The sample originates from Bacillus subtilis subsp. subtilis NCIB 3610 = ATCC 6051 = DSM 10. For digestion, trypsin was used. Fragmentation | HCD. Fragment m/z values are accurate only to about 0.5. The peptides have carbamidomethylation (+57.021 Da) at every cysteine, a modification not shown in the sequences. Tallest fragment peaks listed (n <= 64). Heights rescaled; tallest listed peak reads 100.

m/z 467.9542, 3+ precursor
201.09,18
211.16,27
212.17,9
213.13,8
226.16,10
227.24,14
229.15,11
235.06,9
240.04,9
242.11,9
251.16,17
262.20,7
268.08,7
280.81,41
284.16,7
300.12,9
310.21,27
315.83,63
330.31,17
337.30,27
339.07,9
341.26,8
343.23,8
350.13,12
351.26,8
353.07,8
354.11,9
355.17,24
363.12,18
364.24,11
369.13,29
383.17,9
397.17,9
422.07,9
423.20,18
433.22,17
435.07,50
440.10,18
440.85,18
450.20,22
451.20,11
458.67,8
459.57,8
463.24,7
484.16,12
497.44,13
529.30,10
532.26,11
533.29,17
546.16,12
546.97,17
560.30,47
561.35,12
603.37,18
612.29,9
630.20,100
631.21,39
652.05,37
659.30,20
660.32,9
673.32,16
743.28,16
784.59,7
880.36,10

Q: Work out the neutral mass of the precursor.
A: 1400.841 Da, calculated as (m/z − 1.00728) × 3.

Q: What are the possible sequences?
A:
* VPLVIHIPGITDK (high, 99%)

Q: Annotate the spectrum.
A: 262.20 y2; 310.21 b3; 315.83 y6++; 330.31 b6++; 363.12 y3; 435.07 y12+++ or b8++; 440.85 y8++; 497.44 y9++; 533.29 y5; 546.97 y10++; 603.37 y11++; 630.20 y6; 631.21 y6 M+1; 652.05 y12++; 659.30 b6; 660.32 b6 M+1; 743.28 y7; 880.36 y8